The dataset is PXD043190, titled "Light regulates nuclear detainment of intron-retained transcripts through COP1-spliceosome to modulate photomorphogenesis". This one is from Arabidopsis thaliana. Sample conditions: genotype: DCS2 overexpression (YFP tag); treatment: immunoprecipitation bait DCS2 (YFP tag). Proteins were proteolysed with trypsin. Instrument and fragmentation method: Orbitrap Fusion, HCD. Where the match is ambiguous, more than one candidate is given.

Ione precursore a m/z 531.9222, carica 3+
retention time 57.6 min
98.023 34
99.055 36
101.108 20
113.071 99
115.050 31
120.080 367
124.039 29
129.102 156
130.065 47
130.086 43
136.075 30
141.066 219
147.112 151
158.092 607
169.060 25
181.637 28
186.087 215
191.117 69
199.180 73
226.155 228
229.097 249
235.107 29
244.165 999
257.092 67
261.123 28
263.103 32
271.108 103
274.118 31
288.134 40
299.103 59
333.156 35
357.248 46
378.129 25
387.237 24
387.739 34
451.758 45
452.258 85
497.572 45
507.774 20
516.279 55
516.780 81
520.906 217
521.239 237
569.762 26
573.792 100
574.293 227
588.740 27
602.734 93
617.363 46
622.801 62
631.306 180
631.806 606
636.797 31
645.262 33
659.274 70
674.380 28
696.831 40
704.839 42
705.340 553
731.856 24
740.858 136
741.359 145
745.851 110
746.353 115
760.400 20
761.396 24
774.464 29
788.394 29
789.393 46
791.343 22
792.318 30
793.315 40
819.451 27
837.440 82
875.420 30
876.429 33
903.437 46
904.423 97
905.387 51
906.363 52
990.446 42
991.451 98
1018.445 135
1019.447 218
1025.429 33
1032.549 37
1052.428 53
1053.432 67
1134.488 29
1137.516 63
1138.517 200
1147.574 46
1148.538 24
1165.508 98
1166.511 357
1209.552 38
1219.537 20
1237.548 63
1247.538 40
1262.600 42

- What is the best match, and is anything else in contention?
  NAFDDEERPYLPK (0.99)

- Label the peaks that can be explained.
  - 147.112: y1
- 244.165: y2
- 357.248: y3
- 617.363: y5
- 387.237: y6(2+)
- 451.758: y7(2+)
- 516.279: y8(2+)
- 573.792: y9(2+)
- 631.306: y10(2+)
- 704.839: y11(2+)
- 186.087: b2
- 333.156: b3
- 129.102: y1-18
- 130.086: y1-17
- 226.155: y2-18
- 169.060: b2-17
- 158.092: a2
- 378.129: int(FDD)
- 101.108: K immonium
- 120.080: F immonium
- 136.075: Y immonium

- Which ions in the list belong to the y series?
  y1, y2, y3, y5, y6, y7, y8, y9, y10 and y11.

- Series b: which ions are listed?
  b2 and b3.

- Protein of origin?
  Asparagine synthetase [glutamine-hydrolyzing] 2 (ASN2, Q9LV77), residues 431 to 443; number of other genes with the same peptide: 1.